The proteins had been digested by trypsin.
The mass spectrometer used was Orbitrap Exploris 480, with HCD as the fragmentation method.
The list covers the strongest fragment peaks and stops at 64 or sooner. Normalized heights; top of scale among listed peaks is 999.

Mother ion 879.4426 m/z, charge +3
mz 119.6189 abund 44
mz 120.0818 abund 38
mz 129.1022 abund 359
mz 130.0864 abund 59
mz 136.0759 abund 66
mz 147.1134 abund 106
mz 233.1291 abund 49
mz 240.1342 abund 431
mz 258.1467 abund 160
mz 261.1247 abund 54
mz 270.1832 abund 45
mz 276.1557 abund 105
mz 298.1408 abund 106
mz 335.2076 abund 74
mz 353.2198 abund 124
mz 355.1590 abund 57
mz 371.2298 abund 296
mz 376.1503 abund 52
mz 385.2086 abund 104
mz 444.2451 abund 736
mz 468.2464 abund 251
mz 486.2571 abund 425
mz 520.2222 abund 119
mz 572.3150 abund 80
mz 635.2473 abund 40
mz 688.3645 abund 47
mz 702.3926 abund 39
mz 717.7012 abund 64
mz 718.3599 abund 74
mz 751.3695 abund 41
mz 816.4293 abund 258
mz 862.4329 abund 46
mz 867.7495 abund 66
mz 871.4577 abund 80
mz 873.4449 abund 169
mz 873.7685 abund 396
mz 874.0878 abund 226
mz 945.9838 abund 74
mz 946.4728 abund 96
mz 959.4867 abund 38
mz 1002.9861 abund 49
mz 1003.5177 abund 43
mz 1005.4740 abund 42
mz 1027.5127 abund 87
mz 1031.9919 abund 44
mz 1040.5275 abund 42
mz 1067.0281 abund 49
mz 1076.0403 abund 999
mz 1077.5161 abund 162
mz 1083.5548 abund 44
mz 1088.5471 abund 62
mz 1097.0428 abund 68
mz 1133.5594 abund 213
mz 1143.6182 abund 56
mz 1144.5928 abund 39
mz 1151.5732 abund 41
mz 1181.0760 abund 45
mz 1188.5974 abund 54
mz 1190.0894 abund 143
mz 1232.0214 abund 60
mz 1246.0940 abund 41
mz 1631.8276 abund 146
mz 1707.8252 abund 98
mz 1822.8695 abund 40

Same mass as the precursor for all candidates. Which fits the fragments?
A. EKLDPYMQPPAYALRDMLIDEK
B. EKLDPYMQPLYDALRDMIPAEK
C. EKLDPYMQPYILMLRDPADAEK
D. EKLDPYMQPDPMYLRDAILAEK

Option B.

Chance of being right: 99%
Annotated peaks:
147.1134  y1 +K
276.1557  y2 +E
444.2451  y4 +PA
688.3645  y6 +MI
959.4867  y8 +RD
1143.6182  y10 +AL
572.3150  y10++
1631.8276  y14
816.4293  y14++
945.9838  y16++ +MQ
1027.5127  y17++ +Y
1076.0403  y18++ +P
1133.5594  y19++ +D
1190.0894  y20++ +L
258.1467  b2 +EK
371.2298  b3 +L
486.2571  b4 +D
1005.4740  b8
1097.0428  b18++
1181.0760  b20++ +PA
129.1022  y1-H2O
130.0864  y1-NH3
871.4577  y15-H2O++
1067.0281  y18-H2O++
240.1342  b2-H2O
353.2198  b3-H2O
468.2464  b4-H2O
1031.9919  b17-NH3++
1088.5471  b18-NH3++
873.4449  precursor-H2O+++
873.7685  precursor-NH3+++
233.1291  internal-PY-CO
261.1247  internal-PY
298.1408  internal-PAE
376.1503  internal-DPY
520.2222  internal-PYMQ
136.0759  Imm-Y